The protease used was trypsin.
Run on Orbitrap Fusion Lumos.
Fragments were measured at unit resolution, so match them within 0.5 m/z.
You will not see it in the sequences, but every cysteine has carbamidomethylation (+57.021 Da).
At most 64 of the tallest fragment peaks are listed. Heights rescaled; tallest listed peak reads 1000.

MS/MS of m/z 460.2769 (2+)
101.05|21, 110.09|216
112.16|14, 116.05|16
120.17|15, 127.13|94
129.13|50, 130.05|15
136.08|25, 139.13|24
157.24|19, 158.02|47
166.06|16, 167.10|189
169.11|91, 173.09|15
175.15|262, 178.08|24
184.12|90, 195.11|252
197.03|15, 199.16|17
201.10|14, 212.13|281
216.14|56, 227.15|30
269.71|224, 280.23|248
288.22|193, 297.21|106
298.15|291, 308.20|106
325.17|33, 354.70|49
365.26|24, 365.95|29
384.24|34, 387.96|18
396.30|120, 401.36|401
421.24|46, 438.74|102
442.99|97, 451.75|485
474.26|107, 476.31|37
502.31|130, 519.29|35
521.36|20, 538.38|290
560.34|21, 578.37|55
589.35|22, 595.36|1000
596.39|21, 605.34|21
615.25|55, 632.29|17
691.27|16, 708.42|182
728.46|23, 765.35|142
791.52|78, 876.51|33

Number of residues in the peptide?
Number of residues: 9.

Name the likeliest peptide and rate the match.
GPGLIGHLR
Posterior probability: 95%
Runners-up: GPGLGIHLR [5%]
The order of two neighbouring residues is in doubt.

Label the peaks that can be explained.
mz,ion
110.09,imm. H
127.13,a2
158.02,y1-NH3
175.15,y1
184.12,a3
195.11,b3-NH3
212.13,b3
288.22,y2
297.21,a4
298.15,y5²⁺
325.17,b4
354.70,y6²⁺
421.24,b5-NH3
451.75,p-H2O²⁺
578.37,y5-NH3
595.36,y5
596.39,y5+i
708.42,y6
728.46,b8-NH3
765.35,y7

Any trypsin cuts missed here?
No missed sites.

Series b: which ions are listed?
b3 and b4.

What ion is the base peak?
m/z 595.36 = y5; the last 5 residues (IGHLR), charge 1+.